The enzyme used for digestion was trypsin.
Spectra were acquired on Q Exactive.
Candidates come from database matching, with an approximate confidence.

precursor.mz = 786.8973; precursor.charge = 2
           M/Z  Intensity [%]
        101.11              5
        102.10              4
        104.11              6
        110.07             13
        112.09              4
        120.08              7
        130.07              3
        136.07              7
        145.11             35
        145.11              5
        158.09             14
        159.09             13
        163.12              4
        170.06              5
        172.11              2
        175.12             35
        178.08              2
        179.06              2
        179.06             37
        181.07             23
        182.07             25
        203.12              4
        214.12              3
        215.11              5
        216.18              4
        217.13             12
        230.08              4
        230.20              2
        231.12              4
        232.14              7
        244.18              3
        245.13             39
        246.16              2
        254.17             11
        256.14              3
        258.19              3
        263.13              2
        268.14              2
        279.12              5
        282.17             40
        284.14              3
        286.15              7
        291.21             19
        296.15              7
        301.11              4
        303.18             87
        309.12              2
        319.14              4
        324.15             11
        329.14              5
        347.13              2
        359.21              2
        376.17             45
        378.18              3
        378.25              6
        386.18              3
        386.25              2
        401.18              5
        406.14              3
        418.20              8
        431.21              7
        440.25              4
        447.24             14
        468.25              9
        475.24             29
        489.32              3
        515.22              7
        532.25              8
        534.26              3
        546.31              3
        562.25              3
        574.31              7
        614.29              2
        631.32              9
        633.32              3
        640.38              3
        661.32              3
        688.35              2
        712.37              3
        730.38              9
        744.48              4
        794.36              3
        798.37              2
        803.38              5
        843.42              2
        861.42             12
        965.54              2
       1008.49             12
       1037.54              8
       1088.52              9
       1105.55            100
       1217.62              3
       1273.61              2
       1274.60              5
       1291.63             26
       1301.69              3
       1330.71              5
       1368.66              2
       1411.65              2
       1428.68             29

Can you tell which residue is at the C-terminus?
It is arginine (R).

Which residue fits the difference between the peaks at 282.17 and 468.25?
The peaks are 186.08 apart, matching tryptophan (W) with residue mass 186.08.

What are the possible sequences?
[iTRAQ4plex]-HWPFMVVNDAGR (near certain, 99%)

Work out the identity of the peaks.
Imm-H = 110.07; Imm-R-NH3 = 112.09; Imm-F = 120.08; whole tag = 145.11; y1-NH3+ = 158.09; Imm-W = 159.09; y1+ = 175.12; int(MV-CO) = 203.12; int(VN) = 214.12; y2-NH3+ = 215.11; int(PF-CO) = 217.13; int(ND) = 230.08; int(MV) = 231.12; y2+ = 232.14; int(PF) = 245.13; a1+ = 254.17; int(WP-CO) = 256.14; int(FM) = 279.12; b1+ = 282.17; int(WP) = 284.14; y3-NH3+ = 286.15; int(NDA) = 301.11; y3+ = 303.18; int(VND) = 329.14; int(PFM) = 376.17; int(FMV) = 378.18; y4-NH3+ = 401.18; y4+ = 418.20; int(WPF) = 431.21; a2+ = 440.25; b2+ = 468.25; int(PFMV) = 475.24; y5-NH3+ = 515.22; y5+ = 532.25; int(WPFM) = 562.25; int(PFMVV) = 574.31; y6-NH3+ = 614.29; y6+ = 631.32; int(PFMVVN) = 688.35; b4+ = 712.37; y7+ = 730.38; b5+ = 843.42; y8+ = 861.42; y9+ = 1008.49; y10-NH3+ = 1088.52; y10+ = 1105.55; y11-H2O+ = 1273.61; y11-NH3+ = 1274.60; y11+ = 1291.63

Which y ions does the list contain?
y1, y2, y3, y4, y5, y6, y7, y8, y9, y10 and y11.

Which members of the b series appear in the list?
b1, b2, b4 and b5.